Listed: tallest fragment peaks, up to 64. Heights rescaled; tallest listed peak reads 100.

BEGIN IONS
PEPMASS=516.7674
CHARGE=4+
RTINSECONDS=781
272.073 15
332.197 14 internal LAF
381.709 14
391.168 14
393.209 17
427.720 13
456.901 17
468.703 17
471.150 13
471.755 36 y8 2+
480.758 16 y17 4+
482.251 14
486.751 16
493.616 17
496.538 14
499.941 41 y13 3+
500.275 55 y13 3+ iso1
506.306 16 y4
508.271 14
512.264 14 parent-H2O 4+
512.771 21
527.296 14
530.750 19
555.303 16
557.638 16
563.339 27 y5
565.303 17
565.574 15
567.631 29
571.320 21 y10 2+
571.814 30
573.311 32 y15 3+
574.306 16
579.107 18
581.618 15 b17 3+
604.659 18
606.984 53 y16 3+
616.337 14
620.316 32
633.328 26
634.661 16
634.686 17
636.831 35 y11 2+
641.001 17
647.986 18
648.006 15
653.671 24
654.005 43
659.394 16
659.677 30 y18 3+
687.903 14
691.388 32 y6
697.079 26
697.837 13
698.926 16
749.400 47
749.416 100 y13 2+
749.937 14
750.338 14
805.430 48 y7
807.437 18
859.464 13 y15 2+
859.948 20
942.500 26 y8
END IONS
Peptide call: SGTTGYPKMAKHNQGLAFR (secure)
Modifications: none
Monoisotopic mass: 2063.0371 Da
Share of listed intensity explained: 43%
Bond coverage: 13 of 18
Measured neutral mass: 2063.040 Da
Residues the ladder does not order: G5-Y6, P7-K8, A10-K11, L16-A17, F18-R19

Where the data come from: Organism(s): Mus musculus. Experimental condition: material: liver; extract: endogenous peptide extract. Protease digestion: not performed. Data acquired on timsTOF HT.